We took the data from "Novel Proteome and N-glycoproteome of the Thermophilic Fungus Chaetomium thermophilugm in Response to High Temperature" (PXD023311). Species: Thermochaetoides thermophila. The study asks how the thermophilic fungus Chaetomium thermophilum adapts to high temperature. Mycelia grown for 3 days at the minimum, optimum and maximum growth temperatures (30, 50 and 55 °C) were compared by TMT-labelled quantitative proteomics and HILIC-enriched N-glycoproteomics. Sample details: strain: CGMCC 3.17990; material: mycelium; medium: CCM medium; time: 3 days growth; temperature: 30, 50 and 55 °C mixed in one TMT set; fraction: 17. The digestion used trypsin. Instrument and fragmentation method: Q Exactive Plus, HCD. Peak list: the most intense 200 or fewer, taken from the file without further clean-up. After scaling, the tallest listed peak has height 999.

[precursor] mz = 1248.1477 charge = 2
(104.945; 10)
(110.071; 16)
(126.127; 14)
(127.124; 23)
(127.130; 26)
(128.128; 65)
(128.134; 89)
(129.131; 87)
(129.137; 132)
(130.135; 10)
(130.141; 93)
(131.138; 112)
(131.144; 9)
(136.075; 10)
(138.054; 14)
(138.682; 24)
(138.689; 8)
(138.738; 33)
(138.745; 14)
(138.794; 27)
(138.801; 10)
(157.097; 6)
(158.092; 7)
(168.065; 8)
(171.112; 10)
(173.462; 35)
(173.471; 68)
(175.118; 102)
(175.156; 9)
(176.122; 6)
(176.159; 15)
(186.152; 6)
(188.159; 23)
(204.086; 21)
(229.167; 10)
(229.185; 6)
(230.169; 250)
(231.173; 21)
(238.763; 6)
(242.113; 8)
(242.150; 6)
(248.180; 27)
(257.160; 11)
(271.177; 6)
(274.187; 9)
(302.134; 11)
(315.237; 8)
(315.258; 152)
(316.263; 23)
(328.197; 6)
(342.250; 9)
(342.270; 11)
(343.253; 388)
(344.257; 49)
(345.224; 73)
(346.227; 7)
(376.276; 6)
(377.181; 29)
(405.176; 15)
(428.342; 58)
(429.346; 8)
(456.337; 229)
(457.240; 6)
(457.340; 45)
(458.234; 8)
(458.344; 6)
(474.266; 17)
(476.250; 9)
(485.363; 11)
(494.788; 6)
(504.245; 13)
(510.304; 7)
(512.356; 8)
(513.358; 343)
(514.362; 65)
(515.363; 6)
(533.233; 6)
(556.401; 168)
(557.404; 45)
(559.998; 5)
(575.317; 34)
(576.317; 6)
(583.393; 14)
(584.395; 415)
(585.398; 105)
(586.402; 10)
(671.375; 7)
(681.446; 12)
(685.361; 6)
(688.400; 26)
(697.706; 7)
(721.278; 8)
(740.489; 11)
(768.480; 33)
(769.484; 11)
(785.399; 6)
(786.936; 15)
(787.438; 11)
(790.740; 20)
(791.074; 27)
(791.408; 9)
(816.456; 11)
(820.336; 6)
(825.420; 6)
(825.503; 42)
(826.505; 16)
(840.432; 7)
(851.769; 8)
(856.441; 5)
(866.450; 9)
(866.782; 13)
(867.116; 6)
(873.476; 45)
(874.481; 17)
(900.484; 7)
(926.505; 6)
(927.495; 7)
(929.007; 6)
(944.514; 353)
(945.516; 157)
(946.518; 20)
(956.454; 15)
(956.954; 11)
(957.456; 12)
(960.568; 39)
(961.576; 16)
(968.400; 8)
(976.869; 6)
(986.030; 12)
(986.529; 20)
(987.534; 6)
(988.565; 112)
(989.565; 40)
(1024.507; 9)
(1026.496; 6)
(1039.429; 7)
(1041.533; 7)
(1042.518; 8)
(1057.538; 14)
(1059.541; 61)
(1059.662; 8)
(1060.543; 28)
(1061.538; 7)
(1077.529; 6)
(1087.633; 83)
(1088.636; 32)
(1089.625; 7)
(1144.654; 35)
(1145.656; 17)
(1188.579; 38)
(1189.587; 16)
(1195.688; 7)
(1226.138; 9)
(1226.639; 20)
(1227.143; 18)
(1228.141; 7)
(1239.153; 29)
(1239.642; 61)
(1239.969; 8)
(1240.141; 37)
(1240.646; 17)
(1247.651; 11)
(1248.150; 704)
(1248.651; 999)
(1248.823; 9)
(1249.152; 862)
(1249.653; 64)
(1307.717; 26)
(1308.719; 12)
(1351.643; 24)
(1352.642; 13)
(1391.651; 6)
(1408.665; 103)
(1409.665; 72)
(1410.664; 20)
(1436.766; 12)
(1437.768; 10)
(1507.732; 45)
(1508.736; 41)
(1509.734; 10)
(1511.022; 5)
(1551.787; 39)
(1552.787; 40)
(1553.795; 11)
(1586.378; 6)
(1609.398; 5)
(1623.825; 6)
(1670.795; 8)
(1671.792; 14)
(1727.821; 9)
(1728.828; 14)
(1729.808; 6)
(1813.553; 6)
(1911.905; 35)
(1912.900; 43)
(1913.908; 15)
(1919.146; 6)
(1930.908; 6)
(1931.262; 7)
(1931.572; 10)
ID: [TMT6plex]-LIGAPSGYVGYEDAGQLTEAVR
Confidence: 99%
Mods: a TMT 6/10/11-plex tag on the N-terminus | Chemical formula: C108[13C]4H176N27[15N]O36 | Theoretical neutral mass: 2494.2907 Da | Mass error: -3.9 ppm | Explained intensity: 90% | Cleavages seen: 21 of 21
Peak labels: y1 175.118, y2 274.187, y3 345.224, y4 474.266, y5 575.317, y6 688.400, y7 816.456, y8 873.476, y9 944.514, y10 1059.541, y11 1188.579, y12 1351.643, y13 1408.665, y14 1507.732, y15 1670.795, y16 1727.821, y18 1911.905, y18²⁺ 956.454, b1 343.253, b2 456.337, b3 513.358, b4 584.395, b5 681.446, b6 768.480, b7 825.503, b8 988.565, b9 1087.633, b10 1144.654, b11 1307.717, b12 1436.766, b13 1551.787, y1-NH3 158.092, y2-NH3 257.160, y3-NH3 328.197, y4-NH3 457.240, y6-NH3 671.375, y9-H2O 926.505, y9-NH3 927.495, y10-H2O 1041.533, y10-NH3 1042.518, y13-NH3 1391.651, a1 315.258, a2 428.342, a3 485.363, a4 556.401, a6 740.489, a8 960.568, parent-H2O²⁺ 1239.153, parent-NH3²⁺ 1239.642, parent²⁺ 1248.150, internal VG 157.097, internal IG 171.112, internal PSG 242.113, internal QL 242.150, internal TEA 302.134, internal GYVG 377.181, internal PSGY 405.176, internal PSGYV 504.245, Y immonium 136.075, intact tag 230.169, tag reporter 126.127, tag reporter 127.124, tag reporter 127.130, tag reporter 128.128, tag reporter 128.134, tag reporter 129.131, tag reporter 129.137, tag reporter 130.135, tag reporter 130.141, tag reporter 131.138, tag reporter 131.144, y1 isotope 176.122, intact tag isotope 231.173, a1 isotope 316.263, b1 isotope 344.257, y3 isotope 346.227, a2 isotope 429.346, b2 isotope 457.340, b2 2nd isotope 458.344, b3 isotope 514.362, b3 2nd isotope 515.363, a4 isotope 557.404, y5 isotope 576.317, b4 isotope 585.398, b4 2nd isotope 586.402, b6 isotope 769.484, b7 isotope 826.505, y8 isotope 874.481, y9 isotope 945.516, y9 2nd isotope 946.518, y18²⁺ isotope 956.954, y18²⁺ 2nd isotope 957.456, a8 isotope 961.576, b8 isotope 989.565, y10 isotope 1060.543, y10 2nd isotope 1061.538, b9 isotope 1088.636, b10 isotope 1145.656, y11 isotope 1189.587, parent-NH3²⁺ isotope 1240.141, parent-NH3²⁺ 2nd isotope 1240.646, parent²⁺ isotope 1248.651, parent²⁺ 2nd isotope 1249.152, parent²⁺ 3rd isotope 1249.653, b11 isotope 1308.719, y12 isotope 1352.642, y13 isotope 1409.665, y13 2nd isotope 1410.664, b12 isotope 1437.768, y14 isotope 1508.736, y14 2nd isotope 1509.734, b13 isotope 1552.787, b13 2nd isotope 1553.795, y15 isotope 1671.792, y16 isotope 1728.828, y18 isotope 1912.900, y18 2nd isotope 1913.908